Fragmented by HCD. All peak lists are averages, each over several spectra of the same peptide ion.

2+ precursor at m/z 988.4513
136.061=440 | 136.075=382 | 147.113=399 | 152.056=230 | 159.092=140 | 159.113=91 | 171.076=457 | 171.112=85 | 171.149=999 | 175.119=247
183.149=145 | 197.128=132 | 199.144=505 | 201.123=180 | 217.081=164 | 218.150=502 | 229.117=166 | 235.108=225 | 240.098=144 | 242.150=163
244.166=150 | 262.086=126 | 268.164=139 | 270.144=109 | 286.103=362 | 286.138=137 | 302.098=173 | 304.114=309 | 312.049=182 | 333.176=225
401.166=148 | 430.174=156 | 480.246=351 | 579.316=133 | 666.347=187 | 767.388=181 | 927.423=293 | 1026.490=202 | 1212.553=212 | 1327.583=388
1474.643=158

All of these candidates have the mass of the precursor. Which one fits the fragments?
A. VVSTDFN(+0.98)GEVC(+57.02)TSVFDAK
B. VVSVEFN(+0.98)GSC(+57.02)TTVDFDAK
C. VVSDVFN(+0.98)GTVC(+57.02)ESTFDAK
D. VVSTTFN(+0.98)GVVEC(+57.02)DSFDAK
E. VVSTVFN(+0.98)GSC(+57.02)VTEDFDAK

Answer: A

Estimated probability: 99%
Peaks accounted for:
mz,ion
147.113,y1
171.149,a2
199.144,b2
201.123,y2-NH3
217.081,internal TD
218.150,y2
229.117,internal EV
262.086,internal C(+57.02)T
268.164,b3-H2O
286.103,internal STD-H2O
286.138,internal GEV
302.098,internal N(+0.98)GE
304.114,internal STD
333.176,y3
401.166,internal N(+0.98)GEV
480.246,y4
579.316,y5
666.347,y6
767.388,y7
927.423,y8
1026.490,y9
1212.553,y11
1327.583,y12
1474.643,y13